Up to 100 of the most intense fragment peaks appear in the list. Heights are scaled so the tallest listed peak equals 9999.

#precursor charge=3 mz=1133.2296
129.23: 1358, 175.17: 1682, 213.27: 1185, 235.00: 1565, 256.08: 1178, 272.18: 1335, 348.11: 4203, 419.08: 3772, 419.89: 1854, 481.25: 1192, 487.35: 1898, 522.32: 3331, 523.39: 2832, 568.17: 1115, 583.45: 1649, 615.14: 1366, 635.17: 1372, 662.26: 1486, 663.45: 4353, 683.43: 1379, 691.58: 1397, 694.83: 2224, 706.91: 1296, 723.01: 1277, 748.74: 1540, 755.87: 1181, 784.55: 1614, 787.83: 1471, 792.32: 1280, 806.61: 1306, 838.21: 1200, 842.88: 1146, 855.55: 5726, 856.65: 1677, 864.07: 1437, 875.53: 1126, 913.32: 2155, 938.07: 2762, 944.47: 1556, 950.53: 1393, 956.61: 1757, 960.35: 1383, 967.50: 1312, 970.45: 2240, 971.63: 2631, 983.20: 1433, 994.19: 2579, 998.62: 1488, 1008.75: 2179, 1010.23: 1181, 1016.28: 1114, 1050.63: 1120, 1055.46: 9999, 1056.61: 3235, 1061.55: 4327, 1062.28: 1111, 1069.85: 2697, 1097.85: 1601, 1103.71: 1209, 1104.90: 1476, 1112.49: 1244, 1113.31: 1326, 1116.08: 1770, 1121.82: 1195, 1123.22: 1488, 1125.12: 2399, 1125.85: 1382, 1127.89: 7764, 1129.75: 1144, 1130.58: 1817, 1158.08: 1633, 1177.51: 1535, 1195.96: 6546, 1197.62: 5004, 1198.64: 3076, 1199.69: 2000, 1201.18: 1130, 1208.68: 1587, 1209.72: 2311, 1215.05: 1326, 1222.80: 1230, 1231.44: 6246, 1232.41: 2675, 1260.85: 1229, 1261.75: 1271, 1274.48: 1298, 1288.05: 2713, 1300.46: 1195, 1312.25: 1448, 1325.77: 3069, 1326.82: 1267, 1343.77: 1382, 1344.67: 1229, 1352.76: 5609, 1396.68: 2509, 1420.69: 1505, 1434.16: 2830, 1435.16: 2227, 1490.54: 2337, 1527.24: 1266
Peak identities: y1 +R 175.17; y4 +ALY 522.32; y6 +FD 784.55; y7 +A 855.55; y8 +D 970.45; y10 +NL 1197.62; y11 +K 1325.77; y11(2+) 663.45; y12 +A 1396.68; y16(2+) 913.32; y21(2+) 1195.96; y22(2+) +A 1231.44; y25(2+) +YEL 1434.16; y26(2+) +L 1490.54; y28(3+) +LA 1055.46; b2 +YA 235.00; b3 +L 348.11; b4 +A 419.08; b9 1008.75; b12(2+) +HDQ 694.83; b21(2+) 1158.08; y7+i 856.65; y10+i 1198.64; y11+i 1326.82
Interpretation: YALALYELAHDQGQVDDVAKNLDAFDALYR (prob. 99%)
Precursor error: +1.3 ppm
Explained intensity: 38%
Cleavages seen: 17 of 29
Source protein: ATP synthase subunit delta (atpH, A9W2R4)
Neutral mass: 3396.667 Da
Residues the ladder does not order: Y1-A2, Y6-L8, H10-Q12, G13-Q14, V15-V18, F25-D26, A27-Y29

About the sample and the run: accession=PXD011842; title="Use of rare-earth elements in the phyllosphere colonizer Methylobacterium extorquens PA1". Organism of origin: Methylorubrum extorquens PA1. Sample details: strain: PA1; material: bacterial cells. The proteins were cleaved with trypsin. The instrument was Orbitrap Fusion, and the fragmentation method was HCD. Low-resolution MS/MS; allow 0.5 m/z on fragment masses.